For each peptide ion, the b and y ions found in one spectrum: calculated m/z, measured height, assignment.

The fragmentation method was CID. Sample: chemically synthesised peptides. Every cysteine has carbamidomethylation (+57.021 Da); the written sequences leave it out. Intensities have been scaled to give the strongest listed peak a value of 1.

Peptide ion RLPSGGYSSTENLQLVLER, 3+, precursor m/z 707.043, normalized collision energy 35
"209.126","0.01"[y3^2+]  "256.153","0.01"[b5^2+]
"258.661","0.01"[y4^2+]  "270.192","0.02"[b2]
"304.162","0.11"[y2]  "315.203","0.01"[y5^2+]
"366.195","0.01"[b7^2+]  "367.245","0.01"[b3]
"379.232","0.01"[y6^2+]  "409.711","0.02"[b8^2+]
"417.246","0.45"[y3]  "435.774","0.03"[y7^2+]
"453.227","0.01"[b9^2+]  "454.277","0.02"[b4]
"492.795","0.02"[y8^2+]  "503.751","0.04"[b10^2+]
"511.299","0.01"[b5]  "516.314","0.27"[y4]
"557.317","0.02"[y9^2+]  "568.273","0.12"[b11^2+]
"568.320","0.12"[b6]  "607.841","0.06"[y10^2+]
"625.294","0.11"[b12^2+]  "629.398","0.31"[y5]
"651.357","0.06"[y11^2+]  "681.836","0.55"[b13^2+]
"694.873","0.74"[y12^2+]  "731.383","0.06"[b7]
"745.865","0.35"[b14^2+]  "757.457","0.28"[y6]
"776.404","0.03"[y13^2+]  "802.407","0.50"[b15^2+]
"818.416","0.07"[b8]  "851.942","1.00"[b16^2+]
"870.541","0.08"[y7]  "876.942","0.01"[y16^2+]
"905.448","0.04"[b9]  "925.468","0.02"[y17^2+]
"973.005","0.18"[b18^2+]  "984.584","0.14"[y8]
"1006.495","0.02"[b10]  "1113.626","0.06"[y9]
"1135.538","0.03"[b11]  "1214.674","0.02"[y10]
"1249.581","0.02"[b12]  "1301.706","0.01"[y11]
"1388.738","0.01"[y12]

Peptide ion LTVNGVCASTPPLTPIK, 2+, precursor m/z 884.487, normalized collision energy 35
"357.250","0.21"[y3]  "428.250","0.02"[b4]
"458.297","0.17"[y4]  "477.287","0.01"[y9^2+]
"485.272","0.02"[b5]  "571.381","0.01"[y5]
"584.340","0.06"[b6]  "592.821","0.01"[y11^2+]
"642.355","0.01"[y12^2+]  "668.434","0.06"[y6]
"670.866","0.01"[y13^2+]  "727.887","0.10"[y14^2+]
"744.371","0.02"[b7]  "765.487","1.00"[y7]
"777.421","0.14"[y15^2+]  "815.408","0.04"[b8]
"827.945","0.02"[y16^2+]  "866.535","0.68"[y8]
"902.440","0.02"[b9]  "953.567","0.26"[y9]
"1003.488","0.13"[b10]  "1024.604","0.17"[y10]
"1100.541","0.01"[b11]  "1184.634","0.63"[y11]
"1197.593","0.01"[b12]  "1283.703","0.04"[y12]
"1310.677","0.12"[b13]  "1340.724","0.10"[y13]
"1411.725","0.21"[b14]  "1454.767","0.03"[y14]
"1553.836","0.01"[y15]  "1621.862","0.05"[b16]

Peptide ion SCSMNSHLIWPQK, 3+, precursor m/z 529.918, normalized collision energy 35
"248.070","0.12"[b2]  "275.171","0.01"[y2]
"335.102","0.02"[b3]  "336.197","0.01"[y5^2+]
"372.224","0.03"[y3]  "392.739","0.01"[y6^2+]
"402.642","0.03"[b7^2+]  "459.184","0.02"[b8^2+]
"461.269","0.01"[y7^2+]  "466.142","0.03"[b4]
"515.726","0.03"[b9^2+]  "558.303","0.05"[y4]
"561.806","0.07"[y9^2+]  "580.185","0.01"[b5]
"608.766","0.01"[b10^2+]  "627.327","0.14"[y10^2+]
"657.292","0.01"[b11^2+]  "667.217","0.01"[b6]
"670.843","0.78"[y11^2+]  "671.388","1.00"[y5]
"721.321","0.01"[b12^2+]  "750.858","0.02"[y12^2+]
"784.472","0.04"[y6]  "804.276","0.01"[b7]
"917.360","0.01"[b8]  "921.531","0.01"[y7]
"1008.562","0.01"[y8]  "1030.444","0.01"[b9]
"1216.524","0.01"[b10]  "1313.577","0.01"[b11]

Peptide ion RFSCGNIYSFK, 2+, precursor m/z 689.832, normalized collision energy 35
"294.181","0.25"[y2]  "304.177","0.03"[b2]
"361.656","0.03"[b6^2+]  "381.213","0.40"[y3]
"391.209","0.04"[b3]  "418.198","0.08"[b7^2+]
"494.731","0.01"[y8^2+]  "499.729","0.02"[b8^2+]
"538.247","0.01"[y9^2+]  "543.245","0.08"[b9^2+]
"544.277","0.45"[y4]  "551.240","0.06"[b4]
"608.261","0.09"[b5]  "611.782","0.01"[y10^2+]
"616.779","0.02"[b10^2+]  "657.361","0.11"[y5]
"722.304","0.35"[b6]  "771.404","0.03"[y6]
"828.425","0.05"[y7]  "835.388","0.83"[b7]
"988.456","0.03"[y8]  "998.451","1.00"[b8]
"1075.488","0.05"[y9]  "1085.483","0.76"[b9]
"1222.556","0.09"[y10]  "1232.552","0.62"[b10]

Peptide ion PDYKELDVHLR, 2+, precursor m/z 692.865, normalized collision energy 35
"213.087","0.04"[b2]  "288.203","0.04"[y2]
"317.148","0.02"[b5^2+]  "320.182","0.01"[y5^2+]
"376.150","0.06"[b3]  "425.262","0.09"[y3]
"431.203","0.02"[b7^2+]  "441.246","0.01"[y7^2+]
"504.245","0.07"[b4]  "505.293","0.08"[y8^2+]
"524.330","0.37"[y4]  "549.267","0.03"[b9^2+]
"586.825","1.00"[y9^2+]  "605.809","0.02"[b10^2+]
"633.288","0.11"[b5]  "639.357","0.22"[y5]
"644.338","0.09"[y10^2+]  "746.372","0.08"[b6]
"752.441","0.29"[y6]  "861.399","0.22"[b7]
"881.484","0.47"[y7]  "960.467","0.07"[b8]
"1009.579","0.10"[y8]  "1097.526","0.04"[b9]
"1172.642","0.07"[y9]  "1210.610","0.06"[b10]
"1287.669","0.01"[y10]

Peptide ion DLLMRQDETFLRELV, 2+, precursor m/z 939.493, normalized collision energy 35
"342.202","0.01"[b3]  "360.213","0.01"[y3]
"473.243","0.01"[b4]  "516.314","0.02"[y4]
"561.295","0.01"[y9^2+]  "625.298","0.01"[b10^2+]
"625.325","0.01"[y10^2+]  "629.344","0.05"[b5]
"629.398","0.05"[y5]  "681.840","0.02"[b11^2+]
"703.375","0.01"[y11^2+]  "757.403","0.09"[b6]
"759.890","0.11"[b12^2+]  "768.896","0.04"[y12^2+]
"776.466","0.05"[y6]  "824.412","0.14"[b13^2+]
"825.438","0.08"[y13^2+]  "872.429","0.35"[b7]
"877.514","0.13"[y7]  "880.954","0.08"[b14^2+]
"881.980","1.00"[y14^2+]  "1001.472","0.07"[b8]
"1006.557","0.32"[y8]  "1102.520","0.02"[b9]
"1121.584","0.03"[y9]  "1249.588","0.08"[b10]
"1249.642","0.08"[y10]  "1362.672","0.02"[b11]

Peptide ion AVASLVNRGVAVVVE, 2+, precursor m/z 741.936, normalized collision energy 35
"242.150","0.01"[b3]  "247.129","0.09"[y2]
"329.182","0.01"[b4]  "346.197","0.17"[y3]
"406.243","0.01"[b8^2+]  "434.754","0.01"[b9^2+]
"442.266","0.01"[b5]  "445.266","0.05"[y4]
"484.288","0.02"[b10^2+]  "516.303","0.11"[y5]
"519.806","0.13"[b11^2+]  "541.334","0.01"[b6]
"569.341","0.58"[b12^2+]  "577.848","0.01"[y11^2+]
"615.371","0.01"[y6]  "618.875","1.00"[b13^2+]
"621.364","0.01"[y12^2+]  "655.377","0.01"[b7]
"656.883","0.01"[y13^2+]  "668.409","0.71"[b14^2+]
"672.393","0.02"[y7]  "706.417","0.01"[y14^2+]
"811.478","0.04"[b8]  "828.494","0.01"[y8]
"868.500","0.01"[b9]  "942.537","0.02"[y9]
"967.568","0.31"[b10]  "1038.605","0.16"[b11]
"1041.605","0.01"[y10]  "1137.674","0.65"[b12]
"1154.689","0.01"[y11]  "1236.742","0.25"[b13]
"1241.721","0.01"[y12]  "1312.758","0.01"[y13]
"1335.811","0.01"[b14]

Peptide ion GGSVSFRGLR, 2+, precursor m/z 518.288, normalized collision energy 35
"175.119","0.39"[y1]  "202.082","0.15"[b3]
"288.203","0.28"[y2]  "301.151","0.04"[b4]
"324.701","0.11"[y5^2+]  "345.224","0.46"[y3]
"346.180","0.05"[b7^2+]  "368.217","0.15"[y6^2+]
"388.183","0.05"[b5]  "417.751","0.14"[y7^2+]
"431.233","0.03"[b9^2+]  "461.267","0.19"[y8^2+]
"489.778","0.06"[y9^2+]  "501.326","0.26"[y4]
"535.251","0.01"[b6]  "648.394","0.04"[y5]
"691.352","0.30"[b7]  "735.426","0.16"[y6]
"748.374","0.15"[b8]  "834.494","0.14"[y7]
"861.458","1.00"[b9]  "921.526","0.01"[y8]

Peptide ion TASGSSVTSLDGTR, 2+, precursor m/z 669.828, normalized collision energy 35
"260.124","0.02"[b3]  "276.167","0.02"[y2]
"317.146","0.01"[b4]  "333.188","0.15"[y3]
"375.193","0.01"[y7^2+]  "404.178","0.03"[b5]
"448.215","0.23"[y4]  "468.243","0.01"[y9^2+]
"491.210","0.03"[b6]  "511.759","0.02"[y10^2+]
"540.270","0.02"[y11^2+]  "561.299","0.16"[y5]
"583.786","0.60"[y12^2+]  "590.278","0.12"[b7]
"619.305","0.04"[y13^2+]  "648.331","0.38"[y6]
"691.326","0.05"[b8]  "749.379","1.00"[y7]
"778.358","0.02"[b9]  "848.447","0.26"[y8]
"891.442","0.05"[b10]  "935.479","0.29"[y9]
"1006.469","0.10"[b11]  "1022.511","0.09"[y10]
"1063.490","0.01"[b12]  "1079.533","0.13"[y11]
"1164.538","0.02"[b13]  "1166.565","0.17"[y12]
"1237.602","0.01"[y13]

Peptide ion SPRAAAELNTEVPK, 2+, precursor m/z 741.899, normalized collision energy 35
"244.166","0.25"[y2]  "341.193","0.02"[b3]
"342.177","0.01"[b7^2+]  "343.234","0.05"[y3]
"398.719","0.01"[b8^2+]  "412.230","0.01"[b4]
"455.741","0.02"[b9^2+]  "465.251","0.01"[y8^2+]
"472.277","0.01"[y4]  "483.267","0.03"[b5]
"506.265","0.06"[b10^2+]  "536.288","0.01"[y10^2+]
"554.305","0.04"[b6]  "570.786","0.07"[b11^2+]
"571.806","0.01"[y11^2+]  "573.324","0.02"[y5]
"620.320","0.05"[b12^2+]  "649.857","0.05"[y12^2+]
"668.846","0.02"[b13^2+]  "683.347","0.13"[b7]
"687.367","0.04"[y6]  "698.383","0.04"[y13^2+]
"796.431","0.08"[b8]  "800.451","0.06"[y7]
"910.474","0.08"[b9]  "929.494","0.01"[y8]
"1000.531","0.01"[y9]  "1011.522","0.03"[b10]
"1071.568","0.01"[y10]  "1140.564","0.30"[b11]
"1142.605","0.04"[y11]  "1239.633","1.00"[b12]
"1298.706","0.01"[y12]  "1336.686","0.01"[b13]
"1395.759","0.01"[y13]

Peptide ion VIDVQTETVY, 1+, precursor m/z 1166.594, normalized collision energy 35
"328.187","0.01"[b3]  "382.197","0.01"[y3]
"427.255","0.02"[b4]  "511.240","0.01"[y4]
"555.314","0.04"[b5]  "612.288","0.01"[y5]
"656.361","0.03"[b6]  "740.346","0.04"[y6]
"785.404","0.10"[b7]  "839.415","0.14"[y7]
"886.452","0.16"[b8]  "954.441","0.01"[y8]
"985.520","1.00"[b9]  "1067.526","0.01"[y9]

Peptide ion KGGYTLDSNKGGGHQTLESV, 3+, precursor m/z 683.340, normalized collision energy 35
"205.118","0.04"[y2]  "243.145","0.02"[b3]
"254.132","0.01"[b5^2+]  "310.674","0.01"[b6^2+]
"334.161","0.03"[y3]  "368.187","0.01"[b7^2+]
"406.208","0.02"[b4]  "407.209","0.01"[y7^2+]
"411.703","0.01"[b8^2+]  "447.245","0.02"[y4]
"464.230","0.01"[y9^2+]  "468.725","0.01"[b9^2+]
"492.741","0.01"[y10^2+]  "507.256","0.03"[b5]
"532.772","0.02"[b10^2+]  "548.293","0.05"[y5]
"556.788","0.03"[y11^2+]  "561.283","0.04"[b11^2+]
"589.794","0.05"[b12^2+]  "613.810","0.01"[y12^2+]
"618.304","0.02"[b13^2+]  "620.340","0.06"[b6]
"657.326","0.20"[y13^2+]  "676.351","0.01"[y6]
"686.834","0.06"[b14^2+]  "735.367","0.23"[b7]
"750.863","0.26"[b15^2+]  "771.381","0.01"[y15^2+]
"801.387","0.23"[b16^2+]  "813.410","0.02"[y7]
"821.905","0.02"[y16^2+]  "822.399","0.04"[b8]
"857.929","0.65"[b17^2+]  "870.432","0.01"[y8]
"903.437","0.01"[y17^2+]  "922.450","1.00"[b18^2+]
"927.453","0.02"[y9]  "931.948","0.04"[y18^2+]
"936.442","0.06"[b9]  "960.458","0.50"[y19^2+]
"965.966","0.19"[b19^2+]  "984.474","0.08"[y10]
"1064.537","0.04"[b10]  "1112.569","0.01"[y11]
"1121.559","0.01"[b11]  "1178.580","0.01"[b12]
"1226.612","0.01"[y12]  "1235.601","0.01"[b13]
"1313.644","0.01"[y13]  "1372.660","0.01"[b14]
"1428.671","0.01"[y14]  "1500.719","0.01"[b15]
"1541.755","0.01"[y15]  "1642.803","0.01"[y16]

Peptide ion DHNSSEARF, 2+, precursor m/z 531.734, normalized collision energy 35
"166.086","0.01"[y1]  "253.093","0.82"[b2]
"271.104","0.01"[b5^2+]  "305.153","0.01"[y5^2+]
"322.187","0.04"[y2]  "367.136","0.17"[b3]
"393.224","0.42"[y3]  "405.691","0.01"[y7^2+]
"449.194","0.31"[b8^2+]  "454.168","0.10"[b4]
"474.220","0.65"[y8^2+]  "541.200","0.01"[b5]
"609.299","0.19"[y5]  "670.243","0.14"[b6]
"696.331","0.49"[y6]  "741.280","0.03"[b7]
"810.374","1.00"[y7]  "897.381","0.01"[b8]

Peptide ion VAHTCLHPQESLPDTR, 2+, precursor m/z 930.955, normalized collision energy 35
"276.167","0.22"[y2]  "308.172","0.02"[b3]
"391.194","0.01"[y3]  "409.219","0.03"[b4]
"473.235","0.01"[y8^2+]  "488.246","0.13"[y4]
"521.762","0.01"[y9^2+]  "569.250","0.06"[b5]
"590.291","0.01"[y10^2+]  "601.330","0.03"[y5]
"630.793","0.01"[b11^2+]  "682.334","0.15"[b6]
"687.335","0.02"[b12^2+]  "688.362","0.12"[y6]
"735.862","0.01"[b13^2+]  "777.372","0.09"[y13^2+]
"793.375","0.01"[b14^2+]  "817.405","0.06"[y7]
"819.393","0.57"[b7]  "843.899","0.01"[b15^2+]
"845.902","0.24"[y14^2+]  "881.420","0.02"[y15^2+]
"916.446","0.01"[b8]  "945.464","0.01"[y8]
"1042.516","1.00"[y9]  "1044.504","0.05"[b9]
"1173.547","0.09"[b10]  "1179.575","0.33"[y10]
"1260.579","0.02"[b11]  "1292.659","0.08"[y11]
"1373.663","0.15"[b12]  "1452.690","0.09"[y12]
"1470.716","0.01"[b13]  "1553.738","0.05"[y13]
"1585.743","0.45"[b14]  "1686.790","0.01"[b15]